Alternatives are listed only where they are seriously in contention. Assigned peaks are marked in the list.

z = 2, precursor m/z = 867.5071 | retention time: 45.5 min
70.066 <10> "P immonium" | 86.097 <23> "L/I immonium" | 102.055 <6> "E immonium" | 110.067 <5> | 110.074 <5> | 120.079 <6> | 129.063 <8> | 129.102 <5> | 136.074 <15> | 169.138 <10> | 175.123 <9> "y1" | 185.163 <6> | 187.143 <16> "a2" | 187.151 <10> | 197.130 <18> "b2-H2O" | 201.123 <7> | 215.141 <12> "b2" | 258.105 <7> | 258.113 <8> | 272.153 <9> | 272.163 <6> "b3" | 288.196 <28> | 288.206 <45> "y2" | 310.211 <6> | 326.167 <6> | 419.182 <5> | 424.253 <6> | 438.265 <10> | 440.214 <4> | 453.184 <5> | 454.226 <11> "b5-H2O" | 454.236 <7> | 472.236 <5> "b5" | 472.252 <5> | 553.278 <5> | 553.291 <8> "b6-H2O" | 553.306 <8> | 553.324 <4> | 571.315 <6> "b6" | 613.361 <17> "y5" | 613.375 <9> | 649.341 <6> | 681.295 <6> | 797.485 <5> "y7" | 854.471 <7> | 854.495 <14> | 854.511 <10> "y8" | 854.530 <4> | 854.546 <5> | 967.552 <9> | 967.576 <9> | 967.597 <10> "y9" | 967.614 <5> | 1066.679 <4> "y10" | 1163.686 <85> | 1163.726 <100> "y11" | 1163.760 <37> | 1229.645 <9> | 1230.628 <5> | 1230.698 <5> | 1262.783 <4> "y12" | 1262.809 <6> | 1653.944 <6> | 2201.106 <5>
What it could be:
1) TIGAEVPVLGAIPIDLR: 99%
Mods: none
Theoretical neutral mass: 1733.0087 Da
Matched intensity: 43%
Cleavages seen: 11 of 16
Source protein: Iron-sulfur cluster carrier protein (SGL43_05885, A0ABM9H5E5)
Order taken from the database: T1-I2, A4-E5, A11-I12, P13-D15

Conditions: Derived from Streptomyces globisporus. Experimental condition: material: mycelium; setting: rhizosphere isolate of wild medicinal plants; medium: ISP-4 broth; time: 3 days growth; extract: intracellular proteins, tryptic digest. Proteolytic enzyme: trypsin. For these measurements the instrument was TripleTOF 5600.